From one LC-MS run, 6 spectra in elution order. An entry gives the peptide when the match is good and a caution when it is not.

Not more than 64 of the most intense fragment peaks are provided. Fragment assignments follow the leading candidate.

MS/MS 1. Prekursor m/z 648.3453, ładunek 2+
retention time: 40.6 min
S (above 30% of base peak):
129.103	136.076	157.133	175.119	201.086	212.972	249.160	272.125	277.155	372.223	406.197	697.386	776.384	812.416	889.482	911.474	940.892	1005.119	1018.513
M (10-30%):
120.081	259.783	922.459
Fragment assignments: y3 = 372.223 | y6 = 697.386 | y7 = 812.416 | y8 = 911.474 | b2 = 201.086 | b3 = 272.125 | y1-H2O = 129.103
Hits:
  EAAIVDPVQ(+0.98)PQK (prob. 95%)
Modified residues: deamidation on Q9 | Precursor error: -0.6 ppm | Matched intensity: 37% | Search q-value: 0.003 | Residues whose order the peaks leave open: E1-A2, P7-Q9, P10-K12

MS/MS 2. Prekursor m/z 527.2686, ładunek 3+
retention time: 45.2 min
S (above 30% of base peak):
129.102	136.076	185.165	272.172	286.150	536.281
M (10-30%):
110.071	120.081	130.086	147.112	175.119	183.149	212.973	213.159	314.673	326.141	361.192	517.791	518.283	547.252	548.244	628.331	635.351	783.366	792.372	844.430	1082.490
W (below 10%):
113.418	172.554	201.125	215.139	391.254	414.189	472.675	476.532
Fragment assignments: y1 = 175.119 | y2 = 272.172 | y5 = 628.331 | y5++ = 314.673 | b2++ = 129.102 | imm H = 110.071
Hits:
  KKGC(+71.04)HPNDIENPR via the M+1 peak (prob. 50%)
  something else (prob. 50%)

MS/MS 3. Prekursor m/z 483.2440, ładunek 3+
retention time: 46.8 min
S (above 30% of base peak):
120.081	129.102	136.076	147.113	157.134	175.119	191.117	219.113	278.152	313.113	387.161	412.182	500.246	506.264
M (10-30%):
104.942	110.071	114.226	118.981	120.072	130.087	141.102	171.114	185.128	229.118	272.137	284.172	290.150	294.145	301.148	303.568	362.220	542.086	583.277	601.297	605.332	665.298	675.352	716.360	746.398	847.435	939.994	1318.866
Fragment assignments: y1 = 147.113 | y2 = 278.152 | y4 = 506.264 | y5 = 605.332 | y7 = 847.435 | b2 = 272.137 | b3 = 387.161 | b4 = 500.246 | b5 = 601.297 | b5++ = 301.148 | y1-H2O = 129.102 | y1-NH3 = 130.087 | y6-NH3 = 716.360 | b5-H2O = 583.277
Hits:
  RN(+0.98)DITNQVDLMK (prob. 99%)
Modified residues: deamidation on N2 | Precursor error: -2.4 ppm | Matched intensity: 39% | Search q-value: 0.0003 | Residues whose order the peaks leave open: R1-N2, N6-Q7, D9-L10

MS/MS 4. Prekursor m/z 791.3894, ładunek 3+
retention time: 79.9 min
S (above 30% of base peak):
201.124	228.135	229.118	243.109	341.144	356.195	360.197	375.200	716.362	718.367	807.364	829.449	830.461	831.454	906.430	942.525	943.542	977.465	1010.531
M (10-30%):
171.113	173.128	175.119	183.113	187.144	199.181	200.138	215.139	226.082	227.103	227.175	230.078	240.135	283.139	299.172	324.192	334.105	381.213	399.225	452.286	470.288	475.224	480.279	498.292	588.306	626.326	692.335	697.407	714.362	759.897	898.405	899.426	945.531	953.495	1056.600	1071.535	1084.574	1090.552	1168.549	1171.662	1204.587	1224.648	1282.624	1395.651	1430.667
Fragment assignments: y3 = 375.200 | y5 = 692.335 | y6 = 807.364 | y7 = 906.430 | y8 = 977.465 | y9 = 1090.552 | y10 = 1204.587 | b2 = 229.118 | b4 = 399.225 | b5 = 498.292 | b12 = 1282.624 | b3-H2O = 324.192 | b4-H2O = 381.213 | b5-H2O = 480.279 | a2 = 201.124 | internal-NLA = 299.172 | internal-PEN = 341.144
Hits:
  EVLGVSIEDPENLAVDW(+31.99)VNNK (prob. 85%)
  something else (prob. 15%)
Modified residues: dioxidation on W17 | Precursor error: -3.4 ppm | Matched intensity: 35% | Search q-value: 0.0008 | Residues whose order the peaks leave open: E1-V2, L3-G4, S6-E11, W17-V18, N19-K21

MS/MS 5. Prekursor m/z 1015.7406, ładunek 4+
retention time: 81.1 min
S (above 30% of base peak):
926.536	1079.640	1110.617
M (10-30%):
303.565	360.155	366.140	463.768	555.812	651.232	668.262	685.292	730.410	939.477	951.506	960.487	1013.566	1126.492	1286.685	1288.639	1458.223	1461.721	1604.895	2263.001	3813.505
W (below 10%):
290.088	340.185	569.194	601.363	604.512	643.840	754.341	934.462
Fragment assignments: y5 = 601.363 | y6 = 730.410 | y8 = 926.536 | y8++ = 463.768 | y9 = 1013.566 | y10 = 1110.617 | y10++ = 555.812 | b6 = 685.292 | b5-NH3 = 569.194 | b6-NH3 = 668.262 | b10-NH3 = 1126.492 | internal-PEL = 340.185 | internal-PFD = 360.155
Hits:
  NNNQDVPFDVPELWYEEEKDSPTSLPSPVEVNLQK via the M+3 peak (prob. 60%)
  something else (prob. 40%)

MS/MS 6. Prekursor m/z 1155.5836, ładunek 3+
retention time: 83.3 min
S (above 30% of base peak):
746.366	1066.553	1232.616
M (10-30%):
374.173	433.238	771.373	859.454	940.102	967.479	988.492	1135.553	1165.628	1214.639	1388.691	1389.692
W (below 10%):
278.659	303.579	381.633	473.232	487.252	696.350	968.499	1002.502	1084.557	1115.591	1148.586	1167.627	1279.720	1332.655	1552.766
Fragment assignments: y4 = 433.238 | y7 = 746.366 | y8 = 859.454 | y9 = 988.492 | y10 = 1135.553 | y11 = 1232.616 | y13 = 1388.691 | b7 = 771.373 | b9 = 967.479 | b10 = 1066.553 | b11 = 1165.628 | prec-H2O+++ = 1148.586 | internal-PFEL = 487.252 | y13 13C = 1389.692
Hits:
  SAIRDNNPVVVLENELM(+15.99)YGVPFELPSEAQSK via the M+3 peak (prob. 85%)
  something else (prob. 15%)
Modified residues: oxidation on M17 | Matched intensity: 70% | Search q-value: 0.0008 | Residues whose order the peaks leave open: S1-N7, P8-V9, L12-Y18, G19-V20, P25-E27, A28-K31

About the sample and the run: Origin (species): Bos taurus. Experimental condition: strain: German Holstein; material: kidney cortex and medulla; medium: total mixed ration, 15% crude protein. Proteins were digested with trypsin. Spectra were acquired on Q Exactive HF.